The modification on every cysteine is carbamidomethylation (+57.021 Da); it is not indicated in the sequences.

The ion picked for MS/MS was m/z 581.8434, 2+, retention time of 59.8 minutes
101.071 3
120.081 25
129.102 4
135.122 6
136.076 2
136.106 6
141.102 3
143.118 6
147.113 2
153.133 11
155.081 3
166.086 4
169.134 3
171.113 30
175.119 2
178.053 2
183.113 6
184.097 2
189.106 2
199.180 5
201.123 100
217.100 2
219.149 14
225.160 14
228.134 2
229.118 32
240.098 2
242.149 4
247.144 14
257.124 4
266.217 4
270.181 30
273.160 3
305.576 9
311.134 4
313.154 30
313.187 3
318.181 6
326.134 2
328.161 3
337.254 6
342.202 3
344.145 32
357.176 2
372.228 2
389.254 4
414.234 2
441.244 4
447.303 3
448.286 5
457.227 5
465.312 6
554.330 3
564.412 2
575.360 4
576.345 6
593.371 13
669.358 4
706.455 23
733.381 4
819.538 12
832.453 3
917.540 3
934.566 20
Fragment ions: y1 +K(+6.02) (153.133), y2 +L (266.217), y3 +A (337.254), y4 +Q (465.312), y5 +Q (593.371), y6 +L (706.455), y7 +L (819.538), y8 +D (934.566), b2 +DL (229.118), b3 +D (344.145), b4 +L (457.227), y1-18 (135.122), y1-17 (136.106), y4-18 (447.303), y4-17 (448.286), y5-17 (576.345), y8-17 (917.540), b3-18 (326.134), a2 (201.123), LQ internal (242.149), QQ internal (257.124), QAL internal (313.187), QQA internal (328.161), LDL internal (342.202), LQQA internal (441.244), imm(Q) (101.071)
Leading candidate: DLDLLQQALK(+6.02) (99%)
Modified residues: a heavy SILAC label on K10
Chemical formula: C45[13C]6H89N13O17
Calculated mass: 1161.6701 Da
From protein: Cell surface hyaluronidase (Cemip2, Q5FWI3)
Protein's organism: Mus musculus

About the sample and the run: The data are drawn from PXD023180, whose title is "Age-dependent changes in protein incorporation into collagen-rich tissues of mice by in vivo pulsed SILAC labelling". Sampled organism(s): Mus musculus. Digestion of the proteins employed trypsin. MS2 fragmentation method: HCD.